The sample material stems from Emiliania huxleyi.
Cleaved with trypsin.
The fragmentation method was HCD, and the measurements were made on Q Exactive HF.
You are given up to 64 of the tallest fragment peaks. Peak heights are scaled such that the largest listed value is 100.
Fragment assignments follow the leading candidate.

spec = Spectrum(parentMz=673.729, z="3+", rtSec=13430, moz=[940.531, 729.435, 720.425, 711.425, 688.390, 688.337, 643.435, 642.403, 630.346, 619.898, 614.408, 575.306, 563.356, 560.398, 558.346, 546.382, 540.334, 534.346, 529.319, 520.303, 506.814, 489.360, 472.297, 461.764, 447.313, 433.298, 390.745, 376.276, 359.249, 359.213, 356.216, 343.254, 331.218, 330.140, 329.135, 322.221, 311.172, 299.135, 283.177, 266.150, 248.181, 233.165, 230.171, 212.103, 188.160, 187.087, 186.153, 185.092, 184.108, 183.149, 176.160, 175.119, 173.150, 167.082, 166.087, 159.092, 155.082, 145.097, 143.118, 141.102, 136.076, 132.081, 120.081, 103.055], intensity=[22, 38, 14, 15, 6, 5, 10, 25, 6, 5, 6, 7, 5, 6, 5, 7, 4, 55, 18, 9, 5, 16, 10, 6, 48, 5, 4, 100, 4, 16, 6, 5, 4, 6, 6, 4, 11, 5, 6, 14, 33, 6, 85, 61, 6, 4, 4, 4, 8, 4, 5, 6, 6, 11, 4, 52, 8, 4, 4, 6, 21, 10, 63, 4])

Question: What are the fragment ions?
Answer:
y_1: 376.28
y_2: 447.31
y_3: 534.35
y_4: 720.43
b_1: 359.21
b_2: 472.30
b_3: 529.32
b_4: 642.40
b_5: 729.44
b_7: 940.53
y_1-NH3: 359.25
b_5-H2O: 711.43
a_1: 331.22
a_4: 614.41
int. SP-H2O: 167.08
int. PN-CO: 184.11
int. SP: 185.09
int. PN: 212.10
int. SPN: 299.14
int. PNV: 311.17
imm F: 120.08
imm W: 159.09
cleaved tag: 230.17

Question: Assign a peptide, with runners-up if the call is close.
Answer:
1) [+229.1629]-EIGLSPNVFLWSAK[+229.1629]: almost certain, 99%